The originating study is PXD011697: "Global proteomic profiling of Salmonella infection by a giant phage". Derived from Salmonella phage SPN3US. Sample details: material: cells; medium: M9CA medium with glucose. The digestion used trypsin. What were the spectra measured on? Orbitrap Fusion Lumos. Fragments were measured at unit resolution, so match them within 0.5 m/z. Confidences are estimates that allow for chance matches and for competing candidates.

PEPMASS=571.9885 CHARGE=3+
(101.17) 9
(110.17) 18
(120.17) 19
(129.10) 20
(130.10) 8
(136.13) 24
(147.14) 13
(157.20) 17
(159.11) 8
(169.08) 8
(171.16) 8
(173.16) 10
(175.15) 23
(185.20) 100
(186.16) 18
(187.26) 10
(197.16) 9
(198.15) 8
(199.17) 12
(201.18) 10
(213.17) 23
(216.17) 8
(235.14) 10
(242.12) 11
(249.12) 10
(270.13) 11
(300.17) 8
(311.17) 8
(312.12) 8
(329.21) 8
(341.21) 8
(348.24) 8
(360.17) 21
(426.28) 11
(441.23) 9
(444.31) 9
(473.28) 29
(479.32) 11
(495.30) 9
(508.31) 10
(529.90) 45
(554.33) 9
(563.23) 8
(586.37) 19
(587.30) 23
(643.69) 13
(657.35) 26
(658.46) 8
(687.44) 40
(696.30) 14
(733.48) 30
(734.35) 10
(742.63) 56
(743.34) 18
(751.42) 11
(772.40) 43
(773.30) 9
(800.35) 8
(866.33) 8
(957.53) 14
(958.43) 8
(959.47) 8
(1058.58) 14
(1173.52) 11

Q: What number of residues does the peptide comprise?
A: Length: 15 residues.

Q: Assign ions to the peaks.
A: 175.15 is y1, 185.20 is a2, 213.17 is b2, 341.21 is b3, 360.17 is y3, 473.28 is y4, 479.32 is y8++, 529.90 is y9++, 586.37 is y5, 587.30 is y10++, 657.35 is y6, 658.46 is y6 isotope, 687.44 is y12++, 742.63 is y13-H2O++, 751.42 is y13++, 772.40 is y7, 773.30 is y7 isotope, 957.53 is y8, 958.43 is y8 isotope, 1058.58 is y9, 1173.52 is y10

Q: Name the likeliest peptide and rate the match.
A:
  VIQSLDTK(cam)DALINAR (confidence 90%)